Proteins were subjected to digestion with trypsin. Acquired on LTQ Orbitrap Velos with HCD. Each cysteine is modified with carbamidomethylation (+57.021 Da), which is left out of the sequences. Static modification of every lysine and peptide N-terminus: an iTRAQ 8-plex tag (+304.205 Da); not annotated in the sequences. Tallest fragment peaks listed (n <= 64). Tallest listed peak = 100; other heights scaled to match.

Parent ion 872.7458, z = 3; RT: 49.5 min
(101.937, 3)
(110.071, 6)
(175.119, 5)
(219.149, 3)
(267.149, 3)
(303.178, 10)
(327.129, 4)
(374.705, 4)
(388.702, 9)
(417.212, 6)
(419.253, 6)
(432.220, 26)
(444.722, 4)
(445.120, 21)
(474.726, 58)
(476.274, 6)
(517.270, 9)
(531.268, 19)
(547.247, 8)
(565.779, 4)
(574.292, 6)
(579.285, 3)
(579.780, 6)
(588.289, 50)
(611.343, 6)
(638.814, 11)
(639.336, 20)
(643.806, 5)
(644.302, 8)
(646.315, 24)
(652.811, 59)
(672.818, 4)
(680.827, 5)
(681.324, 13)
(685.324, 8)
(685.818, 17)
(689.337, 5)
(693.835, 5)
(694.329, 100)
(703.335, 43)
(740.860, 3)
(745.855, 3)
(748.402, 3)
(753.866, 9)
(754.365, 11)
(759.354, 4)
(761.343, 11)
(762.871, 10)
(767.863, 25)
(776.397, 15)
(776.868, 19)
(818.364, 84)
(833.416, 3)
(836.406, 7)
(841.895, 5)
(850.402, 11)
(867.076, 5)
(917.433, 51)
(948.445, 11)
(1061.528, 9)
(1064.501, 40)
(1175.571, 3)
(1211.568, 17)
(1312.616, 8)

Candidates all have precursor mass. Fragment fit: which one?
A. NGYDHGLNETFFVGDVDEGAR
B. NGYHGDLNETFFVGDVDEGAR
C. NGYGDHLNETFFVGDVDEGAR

Option B: NGYHGDLNETFFVGDVDEGAR.

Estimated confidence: 0.99
Fragment ions: 175.119 is y1; 303.178 is y3; 432.220 is y4; 547.247 is y5; 646.315 is y6; 761.343 is y7; 818.364 is y8; 917.433 is y9; 1064.501 is y10; 1211.568 is y11; 1312.616 is y12; 419.253 is b1; 476.274 is b2; 639.336 is b3; 776.397 is b4; 388.702 is b4++; 833.416 is b5; 417.212 is b5++; 948.445 is b6; 474.726 is b6++; 1061.528 is b7; 531.268 is b7++; 1175.571 is b8; 588.289 is b8++; 652.811 is b9++; 703.335 is b10++; 776.868 is b11++; 850.402 is b12++; 579.285 is b8-H2O++; 579.780 is b8-NH3++; 643.806 is b9-H2O++; 644.302 is b9-NH3++; 694.329 is b10-H2O++; 767.863 is b11-H2O++; 841.895 is b12-NH3++; 611.343 is a3; 748.402 is a4; 867.076 is prec-NH3+++; 110.071 is Imm-H